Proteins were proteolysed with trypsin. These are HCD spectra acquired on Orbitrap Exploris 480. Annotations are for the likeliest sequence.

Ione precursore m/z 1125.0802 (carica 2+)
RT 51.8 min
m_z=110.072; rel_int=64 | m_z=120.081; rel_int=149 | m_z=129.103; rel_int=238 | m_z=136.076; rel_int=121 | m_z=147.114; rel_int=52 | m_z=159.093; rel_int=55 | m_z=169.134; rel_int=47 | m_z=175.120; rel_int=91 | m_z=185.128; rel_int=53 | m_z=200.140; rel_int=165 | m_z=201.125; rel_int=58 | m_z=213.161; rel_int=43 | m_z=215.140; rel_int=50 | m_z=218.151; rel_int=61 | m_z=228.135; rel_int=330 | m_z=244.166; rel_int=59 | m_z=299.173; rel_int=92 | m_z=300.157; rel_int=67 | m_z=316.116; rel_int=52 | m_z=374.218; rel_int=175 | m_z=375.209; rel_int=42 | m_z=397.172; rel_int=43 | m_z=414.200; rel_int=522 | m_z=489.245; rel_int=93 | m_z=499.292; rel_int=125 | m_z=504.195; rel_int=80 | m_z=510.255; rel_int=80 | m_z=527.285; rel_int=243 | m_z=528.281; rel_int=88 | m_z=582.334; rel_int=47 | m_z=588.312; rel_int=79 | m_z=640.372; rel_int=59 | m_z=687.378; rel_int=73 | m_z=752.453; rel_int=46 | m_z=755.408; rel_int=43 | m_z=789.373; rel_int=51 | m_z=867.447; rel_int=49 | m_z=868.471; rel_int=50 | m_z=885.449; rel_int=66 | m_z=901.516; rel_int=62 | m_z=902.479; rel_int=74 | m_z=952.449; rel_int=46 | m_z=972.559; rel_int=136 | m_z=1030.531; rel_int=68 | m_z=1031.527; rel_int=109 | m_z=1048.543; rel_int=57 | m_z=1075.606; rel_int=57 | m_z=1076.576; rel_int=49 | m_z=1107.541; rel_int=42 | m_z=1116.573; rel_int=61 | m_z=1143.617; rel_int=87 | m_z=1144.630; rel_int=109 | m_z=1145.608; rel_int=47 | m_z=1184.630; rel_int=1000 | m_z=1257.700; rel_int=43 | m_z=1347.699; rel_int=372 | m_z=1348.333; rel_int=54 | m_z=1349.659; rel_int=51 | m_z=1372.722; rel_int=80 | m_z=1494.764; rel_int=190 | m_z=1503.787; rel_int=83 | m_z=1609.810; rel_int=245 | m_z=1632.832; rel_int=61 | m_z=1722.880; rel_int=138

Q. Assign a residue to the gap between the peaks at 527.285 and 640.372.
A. For a gap of 113.087, the match is leucine or isoleucine (L/I), with residue mass 113.084.

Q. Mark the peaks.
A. y1 175.120 | y4 374.218 | y5 489.245 | y6 588.312 | y7 687.378 | y9 901.516 | y10 972.559 | y12 1184.630 | y13 1347.699 | y14 1494.764 | y15 1609.810 | y16 1722.880 | b2 228.135 | b3 299.173 | b4 414.200 | b5 527.285 | b6 640.372 | b7 755.408 | b8 902.479 | b4-NH3 397.172 | b5-NH3 510.255 | b8-NH3 885.449 | a2 200.140 | a5 499.292 | p-NH3++ 1116.573 | internal LA 185.128 | internal LV 213.161 | internal TL 215.140 | internal LAD 300.157 | imm F 120.081 | imm Y 136.076

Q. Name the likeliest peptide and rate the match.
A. NLADIIDFYPDATLVVDAAGR [firm]

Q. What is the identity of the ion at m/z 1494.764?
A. The ion y14 accounts for m/z 1494.764: the last 14 residues (FYPDATLVVDAAGR), charge 1+.

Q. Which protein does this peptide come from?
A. Sensory box/GGDEF domain/EAL domain protein (DVU_2432, Q729B9, Nitratidesulfovibrio vulgaris), residues 540 to 560.